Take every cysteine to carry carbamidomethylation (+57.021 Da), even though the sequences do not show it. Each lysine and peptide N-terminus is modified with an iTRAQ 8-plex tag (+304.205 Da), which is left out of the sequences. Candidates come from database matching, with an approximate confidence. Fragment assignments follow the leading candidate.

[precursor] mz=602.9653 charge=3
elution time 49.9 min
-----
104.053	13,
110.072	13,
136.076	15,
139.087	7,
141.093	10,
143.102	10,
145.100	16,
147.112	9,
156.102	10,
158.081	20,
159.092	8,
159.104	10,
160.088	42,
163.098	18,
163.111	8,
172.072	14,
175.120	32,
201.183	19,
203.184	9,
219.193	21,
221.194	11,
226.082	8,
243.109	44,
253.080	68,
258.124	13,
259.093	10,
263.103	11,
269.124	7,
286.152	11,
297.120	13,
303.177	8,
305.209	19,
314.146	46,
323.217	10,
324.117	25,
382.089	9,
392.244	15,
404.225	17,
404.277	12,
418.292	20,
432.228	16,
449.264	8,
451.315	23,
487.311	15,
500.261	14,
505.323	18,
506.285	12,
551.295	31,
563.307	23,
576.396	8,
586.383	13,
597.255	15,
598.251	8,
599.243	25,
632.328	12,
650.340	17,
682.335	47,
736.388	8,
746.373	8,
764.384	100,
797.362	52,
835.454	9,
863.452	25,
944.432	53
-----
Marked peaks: 175.12 is y1 | 303.18 is y2 | 404.23 is y3 | 551.30 is y4 | 682.34 is y5 | 797.36 is y6 | 944.43 is y7 | 392.24 is b1 | 449.26 is b2 | 506.29 is b3 | 563.31 is b4 | 650.34 is b5 | 764.38 is b6 | 863.45 is b7 | 286.15 is y2-NH3 | 632.33 is b5-H2O | 746.37 is b6-H2O | 736.39 is a6 | 835.45 is a7 | 172.07 is GGG internal | 104.05 is imm. M
Putative peptide: SGGGSNVFDMFTQR, probability 99%
PTMs: only the fixed ones
Elemental formula: C70[13C]7H119N22[15N]O25S
Monoisotopic mass: 1805.8673 Da
Error: +3.7 ppm
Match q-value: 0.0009
Protein match: Myosin regulatory light chain 2 (C7M84_013542, B7SNI3)
Residues the ladder does not order: none

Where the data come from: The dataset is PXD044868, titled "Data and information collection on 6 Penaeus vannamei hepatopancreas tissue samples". Sample origin: Penaeus vannamei. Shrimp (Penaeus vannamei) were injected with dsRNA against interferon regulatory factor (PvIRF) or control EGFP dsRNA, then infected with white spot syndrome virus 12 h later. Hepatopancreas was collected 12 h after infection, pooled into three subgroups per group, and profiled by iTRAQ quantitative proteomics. Experimental condition: material: hepatopancreas; treatment: white spot syndrome virus infection; time: 12 h post infection. Peptides were generated by digestion with trypsin. The spectra were recorded on Q Exactive HF.